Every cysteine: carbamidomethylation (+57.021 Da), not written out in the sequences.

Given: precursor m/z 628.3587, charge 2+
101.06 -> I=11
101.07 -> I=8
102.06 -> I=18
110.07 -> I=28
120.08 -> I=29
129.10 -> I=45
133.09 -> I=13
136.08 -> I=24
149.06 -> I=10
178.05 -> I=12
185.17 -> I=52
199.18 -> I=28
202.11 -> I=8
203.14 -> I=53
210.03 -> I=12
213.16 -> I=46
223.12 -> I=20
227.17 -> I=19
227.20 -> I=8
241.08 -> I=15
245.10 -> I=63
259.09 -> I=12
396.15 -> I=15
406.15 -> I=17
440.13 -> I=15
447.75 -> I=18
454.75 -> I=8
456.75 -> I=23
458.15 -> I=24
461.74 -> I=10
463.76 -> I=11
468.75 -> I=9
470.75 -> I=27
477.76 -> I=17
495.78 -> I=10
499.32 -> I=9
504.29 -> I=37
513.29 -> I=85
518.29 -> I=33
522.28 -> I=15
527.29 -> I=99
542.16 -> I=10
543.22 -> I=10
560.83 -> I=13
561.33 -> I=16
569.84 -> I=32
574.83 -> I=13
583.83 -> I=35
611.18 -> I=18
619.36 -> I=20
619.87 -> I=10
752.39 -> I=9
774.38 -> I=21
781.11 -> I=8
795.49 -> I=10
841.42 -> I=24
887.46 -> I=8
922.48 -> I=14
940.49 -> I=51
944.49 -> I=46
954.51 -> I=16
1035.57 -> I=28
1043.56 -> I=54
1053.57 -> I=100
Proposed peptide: EEHFKGLVLIA
Estimated probability: 99%
Runners-up: nothing close
Modifications: none | Calculated mass: 1254.6972 Da | Matched intensity: 50% | Bonds covered: 7 of 10 | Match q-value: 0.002 | Protein: Albumin (ALB, P02769) | Protein's organism: Bos taurus
Matched peaks: 102.06 -> a1, 110.07 -> imm. H, 120.08 -> imm. F, 185.17 -> internal LV-28, 199.18 -> internal LI-28, 203.14 -> y2, 213.16 -> internal LV, 227.17 -> internal LI, 241.08 -> b2-18, 259.09 -> b2, 396.15 -> b3, 461.74 -> b8-18^2, 470.75 -> b8^2, 499.32 -> y9^2, 518.29 -> b9-18^2, 527.29 -> b9^2, 543.22 -> b4, 574.83 -> b10-18^2, 583.83 -> b10^2, 619.36 -> precursor-18^2, 841.42 -> b7, 922.48 -> b8-18, 940.49 -> b8, 1035.57 -> b9-18, 1053.57 -> b9

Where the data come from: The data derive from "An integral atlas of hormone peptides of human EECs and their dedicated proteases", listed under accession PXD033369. Source organism: Homo sapiens. Experimental condition: genotype: wild type. A protease was not used on the sample before the peptides were measured. Acquired on Orbitrap Exploris 480.